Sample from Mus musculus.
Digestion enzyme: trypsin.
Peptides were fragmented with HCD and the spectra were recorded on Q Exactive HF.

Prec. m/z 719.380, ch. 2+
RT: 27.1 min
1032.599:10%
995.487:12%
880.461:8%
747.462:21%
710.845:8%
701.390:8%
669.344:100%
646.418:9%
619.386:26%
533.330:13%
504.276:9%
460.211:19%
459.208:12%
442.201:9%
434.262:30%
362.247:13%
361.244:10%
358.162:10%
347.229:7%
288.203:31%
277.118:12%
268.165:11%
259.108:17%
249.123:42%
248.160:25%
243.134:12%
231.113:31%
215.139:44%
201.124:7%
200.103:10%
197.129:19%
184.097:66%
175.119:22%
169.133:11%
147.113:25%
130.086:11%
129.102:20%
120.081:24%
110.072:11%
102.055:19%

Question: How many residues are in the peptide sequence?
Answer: It has 12 residues.

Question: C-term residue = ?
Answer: Lysine, K.

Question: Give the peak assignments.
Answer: y1 147.11; y2 248.16; y3 347.23; y4 434.26; y5 533.33; y6 646.42; y7 747.46; y9 1032.60; b2 277.12; y1-H2O 129.10; y1-NH3 130.09; b2-H2O 259.11; a1 102.06; a2 249.12; imm(F) 120.08

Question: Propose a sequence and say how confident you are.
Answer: EFEGK(succ)TLVSVTK (99%)

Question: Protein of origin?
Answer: Heat shock protein HSP 90-alpha (Hsp90aa1, P07901), residues 536 to 547.

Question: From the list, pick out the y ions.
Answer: y1, y2, y3, y4, y5, y6, y7 and y9.

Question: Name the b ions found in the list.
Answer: b2.

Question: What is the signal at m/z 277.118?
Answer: The ion b2 accounts for m/z 277.118: the first 2 residues (EF), charge 1+.